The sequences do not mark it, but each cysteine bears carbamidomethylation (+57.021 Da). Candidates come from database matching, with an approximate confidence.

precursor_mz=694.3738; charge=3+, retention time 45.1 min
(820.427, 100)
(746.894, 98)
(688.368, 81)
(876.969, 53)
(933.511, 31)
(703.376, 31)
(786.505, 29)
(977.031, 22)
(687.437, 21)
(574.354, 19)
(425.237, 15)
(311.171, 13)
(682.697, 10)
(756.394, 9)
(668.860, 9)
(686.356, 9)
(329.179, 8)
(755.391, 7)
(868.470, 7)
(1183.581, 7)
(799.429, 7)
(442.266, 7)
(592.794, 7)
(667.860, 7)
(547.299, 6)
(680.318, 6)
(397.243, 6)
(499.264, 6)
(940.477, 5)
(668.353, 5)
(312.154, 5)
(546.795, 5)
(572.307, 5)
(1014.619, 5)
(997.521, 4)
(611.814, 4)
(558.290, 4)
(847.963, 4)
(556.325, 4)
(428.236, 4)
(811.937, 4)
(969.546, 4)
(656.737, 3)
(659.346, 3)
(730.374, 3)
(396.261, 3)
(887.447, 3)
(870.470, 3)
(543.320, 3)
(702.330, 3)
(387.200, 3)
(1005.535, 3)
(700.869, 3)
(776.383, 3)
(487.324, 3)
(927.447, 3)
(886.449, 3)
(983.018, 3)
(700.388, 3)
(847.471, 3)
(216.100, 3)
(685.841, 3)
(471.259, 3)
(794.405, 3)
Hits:
#1 QSLLFSALEAVSYNINRR [good]
Mods: none; Error: -3.3 ppm; Intensity explained: 66%
Fragment annotation: 216.100 -> b2 | 311.171 -> b3-H2O | 312.154 -> b3-NH3 | 329.179 -> b3 | 425.237 -> b4-NH3 | 428.236 -> y3-NH3 | 442.266 -> b4 | 546.795 -> y9^2+ | 547.299 -> y9^2+ iso1 | 572.307 -> b5-NH3 | 659.346 -> b6-NH3 | 667.860 -> y11^2+ | 688.368 -> precursor-H2O^3+ | 703.376 -> y12^2+ | 730.374 -> b7-NH3 | 746.894 -> y13^2+ | 820.427 -> y14^2+ | 876.969 -> y15^2+ | 933.511 -> y16^2+ | 977.031 -> y17^2+
Probable second peptide in the scan: SKEELIGEIIGLLQSPAQR [z=3] - 686.356 -> y6 | 700.388 -> b6 | 886.449 -> b8 | 969.546 -> y9

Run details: Organism(s): Flavobacterium sp. F52. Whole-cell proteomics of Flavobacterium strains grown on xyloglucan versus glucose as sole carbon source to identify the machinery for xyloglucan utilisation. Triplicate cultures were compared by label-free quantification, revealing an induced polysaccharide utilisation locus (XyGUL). Recorded for this sample: strain: DSM2064 (UW101); material: whole cells; medium: minimal A medium with glucose. Cleavage enzyme: trypsin. Tandem mass spectra were obtained on Orbitrap Fusion.